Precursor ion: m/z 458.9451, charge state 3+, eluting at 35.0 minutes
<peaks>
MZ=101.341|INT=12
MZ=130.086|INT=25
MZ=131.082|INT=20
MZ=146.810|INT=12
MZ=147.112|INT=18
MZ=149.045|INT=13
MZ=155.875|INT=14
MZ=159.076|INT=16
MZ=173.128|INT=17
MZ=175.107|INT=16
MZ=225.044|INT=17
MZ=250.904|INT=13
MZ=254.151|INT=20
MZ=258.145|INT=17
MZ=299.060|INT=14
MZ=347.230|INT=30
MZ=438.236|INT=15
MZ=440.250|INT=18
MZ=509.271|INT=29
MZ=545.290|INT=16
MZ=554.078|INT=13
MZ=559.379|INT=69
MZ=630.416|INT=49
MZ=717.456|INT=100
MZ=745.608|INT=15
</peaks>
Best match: TTLSAAISAVLSLK [high]
Calculated monoisotopic mass: 1373.8130 Da | Precursor mass error: +0.4 ppm | Cleavages seen: 6 of 13 | Protein match: Elongation factor Tu (tuf, P56003) | Protein's organism: Helicobacter pylori | Neutral mass: 1373.813 Da
Peak labels: y(7) = 717.46, y(5) = 559.38, y(6) = 630.42, y(3) = 347.23, y(1)-NH3 = 130.09, SA-CO internal = 131.08, y(1) = 147.11, SAV internal = 258.15, b(6) = 545.29, SA internal = 159.08, a(2) = 175.11

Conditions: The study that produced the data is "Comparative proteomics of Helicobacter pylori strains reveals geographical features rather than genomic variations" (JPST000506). Sample details: organism: Helicobacter pylori. The digesting enzyme was trypsin.